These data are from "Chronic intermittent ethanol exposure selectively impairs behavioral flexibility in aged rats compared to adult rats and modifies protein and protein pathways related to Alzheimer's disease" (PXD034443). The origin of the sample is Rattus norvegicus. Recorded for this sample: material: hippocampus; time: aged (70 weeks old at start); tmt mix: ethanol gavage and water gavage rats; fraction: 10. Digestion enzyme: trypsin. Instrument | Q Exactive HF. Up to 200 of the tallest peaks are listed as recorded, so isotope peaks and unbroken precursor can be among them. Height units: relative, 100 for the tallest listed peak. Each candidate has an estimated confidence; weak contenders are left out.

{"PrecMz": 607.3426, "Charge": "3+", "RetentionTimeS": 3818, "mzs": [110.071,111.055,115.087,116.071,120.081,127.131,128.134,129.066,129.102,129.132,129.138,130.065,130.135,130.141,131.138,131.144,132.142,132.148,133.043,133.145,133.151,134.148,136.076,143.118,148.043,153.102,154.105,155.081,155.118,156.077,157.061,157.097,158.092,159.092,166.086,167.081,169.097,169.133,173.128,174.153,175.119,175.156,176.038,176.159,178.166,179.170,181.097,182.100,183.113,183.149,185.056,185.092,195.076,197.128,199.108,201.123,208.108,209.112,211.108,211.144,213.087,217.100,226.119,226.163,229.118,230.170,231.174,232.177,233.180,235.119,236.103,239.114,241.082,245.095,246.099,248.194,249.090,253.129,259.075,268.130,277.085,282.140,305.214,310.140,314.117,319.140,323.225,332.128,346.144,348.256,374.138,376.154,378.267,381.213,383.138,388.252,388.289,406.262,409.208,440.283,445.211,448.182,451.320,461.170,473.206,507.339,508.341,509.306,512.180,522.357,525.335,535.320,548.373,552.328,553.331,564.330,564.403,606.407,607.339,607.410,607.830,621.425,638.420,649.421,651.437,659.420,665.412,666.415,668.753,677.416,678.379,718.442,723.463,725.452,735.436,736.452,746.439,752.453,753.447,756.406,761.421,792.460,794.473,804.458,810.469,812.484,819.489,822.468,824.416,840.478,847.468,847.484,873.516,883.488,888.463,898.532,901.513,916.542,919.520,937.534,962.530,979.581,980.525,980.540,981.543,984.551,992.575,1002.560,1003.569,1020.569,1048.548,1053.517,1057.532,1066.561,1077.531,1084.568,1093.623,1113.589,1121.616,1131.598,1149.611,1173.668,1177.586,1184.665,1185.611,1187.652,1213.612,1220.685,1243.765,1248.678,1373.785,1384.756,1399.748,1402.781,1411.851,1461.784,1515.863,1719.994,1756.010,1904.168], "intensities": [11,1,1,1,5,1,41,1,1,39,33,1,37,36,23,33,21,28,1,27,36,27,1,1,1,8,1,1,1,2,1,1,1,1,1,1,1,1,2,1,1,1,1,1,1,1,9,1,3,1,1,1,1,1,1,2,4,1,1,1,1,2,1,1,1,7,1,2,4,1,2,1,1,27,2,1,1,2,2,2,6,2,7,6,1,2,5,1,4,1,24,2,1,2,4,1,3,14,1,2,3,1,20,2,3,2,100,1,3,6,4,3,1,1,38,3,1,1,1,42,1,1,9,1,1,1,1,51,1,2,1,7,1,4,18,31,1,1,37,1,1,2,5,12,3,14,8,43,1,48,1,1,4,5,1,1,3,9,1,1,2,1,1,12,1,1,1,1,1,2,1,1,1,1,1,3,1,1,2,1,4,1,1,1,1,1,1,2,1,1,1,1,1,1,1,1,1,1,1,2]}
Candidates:
1. (tmtpro)-TFLSSPM(ox)EVGK(tmtpro) [99%]
Calculated monoisotopic mass: 1819.0047 Da | Matched intensity: 79% | Bond coverage: 10 of 10 | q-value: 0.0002 | Protein: Rap guanine nucleotide exchange factor 2 (Rapgef2, F1M386) | Position in protein: 304-314 | Taxon: Rattus norvegicus | Neutral mass: 1819.006 Da | Order not shown by the fragments: none
Fragment matches: 120.081: F immonium, 127.131: tag reporter, 128.134: tag reporter, 129.102: VG-CO internal, 129.132: tag reporter, 129.138: tag reporter, 130.135: tag reporter, 130.141: tag reporter, 131.138: tag reporter, 131.144: tag reporter, 132.142: tag reporter, 132.148: tag reporter, 133.145: tag reporter, 133.151: tag reporter, 134.148: tag reporter, 157.097: VG internal, 167.081: SP-H2O internal, 173.128: LS-CO internal, 183.113: LS-H2O internal, 185.092: SP internal, 201.123: LS internal, 211.108: EV-H2O internal, 217.100: PM(ox)-CO internal, 226.163: y1^2+, 229.118: EV internal, 245.095: PM(ox) internal, 246.099: PM(ox) internal isotope, 249.090: M(ox)E-CO internal, 259.075: M(ox)E-H2O internal, 277.085: M(ox)E internal, 305.214: cleaved tag, 314.117: SPM(ox)-H2O internal, 332.128: SPM(ox) internal, 374.138: PM(ox)E internal, 376.154: M(ox)EV internal, 378.267: a1, 406.262: b1, 451.320: y1, 461.170: SPM(ox)E internal, 473.206: PM(ox)EV internal, 508.341: y2, 525.335: a2, 535.320: b2-H2O, 553.331: b2, 607.339: precursor^3+, 638.420: a3, 666.415: b3, 718.442: y4-H2O, 725.452: a4, 735.436: b4-H2O, 736.452: y4, 753.447: b4, 812.484: a5, 819.489: y5-CH4SO, 822.468: b5-H2O, 840.478: b5, 883.488: y5, 916.542: y6-CH4SO, 919.520: b6-H2O, 937.534: b6, 962.530: y6-H2O, 980.540: y6, 981.543: y6 isotope, 1003.569: y7-CH4SO, 1020.569: b7-CH4SO, 1066.561: b7-H2O, 1084.568: b7, 1149.611: b8-CH4SO, 1185.611: a8, 1213.612: b8, 1248.678: b9-CH4SO